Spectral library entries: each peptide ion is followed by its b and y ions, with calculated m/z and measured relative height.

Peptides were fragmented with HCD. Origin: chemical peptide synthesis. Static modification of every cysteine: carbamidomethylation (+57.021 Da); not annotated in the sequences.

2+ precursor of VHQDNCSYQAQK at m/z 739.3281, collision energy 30
> 147.113,15.2 [y1]
> 237.135,100.0 [b2]
> 275.171,8.2 [y2]
> 346.208,17.2 [y3]
> 365.193,25.8 [b3]
> 474.267,10.5 [y4]
> 480.220,8.1 [b4]
> 566.727,3.8 [b9²⁺]
> 637.330,3.3 [y5]
> 689.794,94.0 [y11²⁺]
> 884.393,5.4 [y7]
> 998.436,24.3 [y8]
> 1004.389,5.2 [b8]
> 1113.463,37.7 [y9]
> 1132.448,10.4 [b9]
> 1203.485,10.5 [b10]
> 1241.521,65.2 [y10]
> 1331.543,3.7 [b11]

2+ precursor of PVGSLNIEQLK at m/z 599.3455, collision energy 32
> 147.113,11.6 [y1]
> 197.128,36.0 [b2]
> 254.150,9.9 [b3]
> 260.197,6.4 [y2]
> 341.182,7.1 [b4]
> 388.255,8.1 [y3]
> 454.266,1.4 [b5]
> 517.298,14.2 [y4]
> 550.819,1.8 [y10²⁺]
> 568.309,4.5 [b6]
> 630.382,7.0 [y5]
> 681.393,4.2 [b7]
> 744.425,14.9 [y6]
> 810.436,3.6 [b8]
> 857.509,10.1 [y7]
> 938.494,3.0 [b9]
> 944.541,8.5 [y8]
> 1001.563,100.0 [y9]
> 1051.578,0.9 [b10]
> 1100.631,26.3 [y10]

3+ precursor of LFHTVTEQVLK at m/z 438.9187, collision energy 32
> 147.113,98.3 [y1]
> 244.166,6.6 [y4²⁺]
> 250.137,10.6 [b4²⁺]
> 260.197,100.0 [y2]
> 261.160,10.9 [b2]
> 299.671,4.1 [b5²⁺]
> 308.687,2.9 [y5²⁺]
> 350.195,14.7 [b6²⁺]
> 359.211,7.4 [y6²⁺]
> 359.265,55.8 [y3]
> 398.219,52.5 [b3]
> 414.716,7.0 [b7²⁺]
> 478.745,4.5 [b8²⁺]
> 487.324,69.4 [y4]
> 499.266,57.5 [b4]
> 527.798,27.6 [y9²⁺]
> 598.335,41.2 [b5]
> 601.332,42.8 [y10²⁺]
> 616.366,72.8 [y5]
> 699.382,26.0 [b6]
> 717.414,93.4 [y6]
> 816.483,18.4 [y7]
> 828.425,10.4 [b7]
> 917.530,51.7 [y8]
> 956.484,12.8 [b8]
> 1055.552,5.4 [b9]

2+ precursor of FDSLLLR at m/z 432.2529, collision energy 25
> 175.119,6.4 [y1]
> 257.689,0.4 [y4²⁺]
> 263.103,38.5 [b2]
> 288.203,10.8 [y2]
> 301.205,0.6 [y5²⁺]
> 350.135,9.4 [b3]
> 401.287,31.2 [y3]
> 463.219,0.9 [b4]
> 514.371,15.3 [y4]
> 576.303,0.5 [b5]
> 601.403,100.0 [y5]
> 716.430,51.0 [y6]

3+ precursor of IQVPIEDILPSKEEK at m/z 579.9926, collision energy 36
> 147.113,4.8 [y1]
> 242.150,100.0 [b2]
> 276.155,7.3 [y2]
> 341.218,10.3 [b3]
> 359.193,8.6 [y6²⁺]
> 405.198,7.1 [y3]
> 415.735,1.3 [y7²⁺]
> 438.271,1.4 [b4]
> 529.790,0.9 [y9²⁺]
> 533.293,7.7 [y4]
> 551.355,1.9 [b5]
> 594.311,3.2 [y10²⁺]
> 620.325,8.8 [y5]
> 650.853,2.9 [y11²⁺]
> 680.398,1.0 [b6]
> 699.380,27.6 [y12²⁺]
> 717.378,91.7 [y6]
> 748.914,3.6 [y13²⁺]
> 795.425,4.9 [b7]
> 796.432,1.5 [b14²⁺]
> 830.462,21.7 [y7]
> 908.509,1.1 [b8]
> 943.546,7.6 [y8]
> 1058.573,11.7 [y9]
> 1187.615,20.3 [y10]
> 1300.699,5.7 [y11]
> 1397.752,3.2 [y12]

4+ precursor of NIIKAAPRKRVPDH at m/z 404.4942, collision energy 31
> 156.077,27.1 [y1]
> 228.134,15.5 [b2]
> 271.104,0.6 [y2]
> 335.530,0.7 [y8³⁺]
> 341.218,1.8 [b3]
> 359.209,2.3 [y9³⁺]
> 368.156,3.2 [y3]
> 382.888,14.3 [y10³⁺]
> 425.586,31.5 [y11³⁺]
> 463.281,58.4 [y12³⁺]
> 487.300,1.5 [b13³⁺]
> 500.976,6.0 [y13³⁺]
> 502.791,3.2 [y8²⁺]
> 538.310,9.1 [y9²⁺]
> 573.828,100.0 [y10²⁺]
> 637.876,69.8 [y11²⁺]
> 694.418,9.0 [y12²⁺]
> 751.421,0.7 [y6]

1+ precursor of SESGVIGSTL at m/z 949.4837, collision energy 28
> 132.102,0.3 [y1]
> 217.082,8.5 [b2]
> 233.150,8.6 [y2]
> 304.114,6.7 [b3]
> 320.182,6.1 [y3]
> 361.135,23.7 [b4]
> 377.203,4.7 [y4]
> 460.204,100.0 [b5]
> 490.287,67.3 [y5]
> 573.288,41.1 [b6]
> 589.356,3.9 [y6]
> 630.309,18.2 [b7]
> 646.377,2.8 [y7]
> 717.341,12.2 [b8]
> 733.409,5.7 [y8]
> 818.389,5.3 [b9]

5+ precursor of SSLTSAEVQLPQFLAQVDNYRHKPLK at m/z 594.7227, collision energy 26
> 147.113,1.5 [y1]
> 175.071,4.3 [b2]
> 288.155,1.5 [b3]
> 357.250,4.8 [y3]
> 389.203,4.8 [b4]
> 423.907,0.5 [y10³⁺]
> 466.593,1.9 [y11³⁺]
> 476.235,1.4 [b5]
> 485.345,0.5 [y4]
> 490.272,3.0 [y12³⁺]
> 527.967,2.0 [y13³⁺]
> 528.309,4.2 [y8²⁺]
> 547.272,4.0 [b6]
> 576.990,2.3 [y14³⁺]
> 585.823,7.2 [y9²⁺]
> 619.676,1.4 [y15³⁺]
> 635.357,11.1 [y10²⁺]
> 652.027,100.0 [y16³⁺]
> 676.315,15.3 [b7]
> 689.721,18.2 [y17³⁺]
> 699.386,15.1 [y11²⁺]
> 732.408,2.4 [y18³⁺]
> 734.905,32.8 [y12²⁺]
> 775.383,4.6 [b8]
> 791.447,11.5 [y13²⁺]
> 864.981,15.7 [y14²⁺]
> 903.442,6.0 [b9]
> 929.010,3.7 [y15²⁺]
> 977.536,15.5 [y16²⁺]
> 1016.526,2.3 [b10]
> 1034.078,1.6 [y17²⁺]
> 1113.579,0.7 [b11]
> 1241.637,0.8 [b12]

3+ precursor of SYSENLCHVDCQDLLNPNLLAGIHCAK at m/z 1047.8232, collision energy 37
> 147.113,15.1 [y1]
> 218.150,9.3 [y2]
> 251.103,47.5 [b2]
> 338.135,12.1 [b3]
> 378.181,59.3 [y3]
> 515.240,100.0 [y4]
> 597.327,10.9 [y11²⁺]
> 628.324,18.6 [y5]
> 685.345,68.4 [y6]
> 694.304,15.4 [b6]
> 756.382,87.3 [y7]
> 804.806,11.6 [b13²⁺]
> 869.466,54.1 [y8]
> 982.550,27.1 [y9]
> 991.394,21.7 [b8]
> 1090.462,22.7 [b9]
> 1096.593,24.3 [y10]
> 1193.646,81.0 [y11]
> 1205.489,23.6 [b10]
> 1307.689,25.1 [y12]
> 1365.520,5.4 [b11]
> 1420.773,5.9 [y13]
> 1608.605,23.1 [b13]
> 1721.689,7.3 [b14]